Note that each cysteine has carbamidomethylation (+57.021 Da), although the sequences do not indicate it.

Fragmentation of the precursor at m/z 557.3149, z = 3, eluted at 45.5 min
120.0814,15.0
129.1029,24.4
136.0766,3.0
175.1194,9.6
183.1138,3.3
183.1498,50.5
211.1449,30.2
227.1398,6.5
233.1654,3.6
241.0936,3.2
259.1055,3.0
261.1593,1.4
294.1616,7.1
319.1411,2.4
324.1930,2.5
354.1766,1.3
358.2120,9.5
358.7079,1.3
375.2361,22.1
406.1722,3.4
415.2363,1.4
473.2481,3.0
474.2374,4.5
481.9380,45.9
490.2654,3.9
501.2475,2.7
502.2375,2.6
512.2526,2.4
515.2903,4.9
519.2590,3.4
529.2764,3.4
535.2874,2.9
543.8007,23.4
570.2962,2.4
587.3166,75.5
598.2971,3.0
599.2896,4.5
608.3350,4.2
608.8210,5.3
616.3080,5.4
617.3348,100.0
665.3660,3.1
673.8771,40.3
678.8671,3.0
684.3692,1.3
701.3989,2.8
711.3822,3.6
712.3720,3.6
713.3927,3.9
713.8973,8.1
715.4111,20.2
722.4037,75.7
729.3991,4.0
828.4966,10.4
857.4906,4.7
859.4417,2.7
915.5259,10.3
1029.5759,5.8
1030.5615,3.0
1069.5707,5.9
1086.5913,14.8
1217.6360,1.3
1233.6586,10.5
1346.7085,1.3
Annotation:
imm F	120.0814
y1	175.1194
IP-28 internal	183.1498
IP internal	211.1449
b2	227.1398
LF-28 internal	233.1654
GNS-18 internal	241.0936
GNS internal	259.1055
LF internal	261.1593
y5^2	294.1616
FGN internal	319.1411
b3	324.1930
y6^2	358.2120
y3	375.2361
FGNS internal	406.1722
PLFG internal	415.2363
y13^3	481.9380
y4	490.2654
y9^2	515.2903
PLFGN internal	529.2764
y10-17^2	535.2874
y10^2	543.8007
y5	587.3166
y11-18^2	608.3350
y11-17^2	608.8210
PLFGNS internal	616.3080
y11^2	617.3348
y12-17^2	665.3660
y12^2	673.8771
y13-18^2	713.3927
y13-17^2	713.8973
y6	715.4111
y13^2	722.4037
y7	828.4966
y8	915.5259
y9	1029.5759
y10-17	1069.5707
y10	1086.5913
y11	1233.6586
Assignment: (+42.01)-AIPLFGNSLKPDSLR (confidence 99%)
Molecular formula: C76H124N20O22 | Intensity explained: 88% | Cleavages seen: 12 of 14 | From protein: Aldo-keto reductase family 7 member A3 (AKR7A3, O95154) | Residues: 78-92 | Organism: Homo sapiens | Residues the ladder does not order: A1-I2, S13-L14

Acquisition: Species sampled: Homo sapiens. The protease here was trypsin. MS2 fragmentation method: HCD.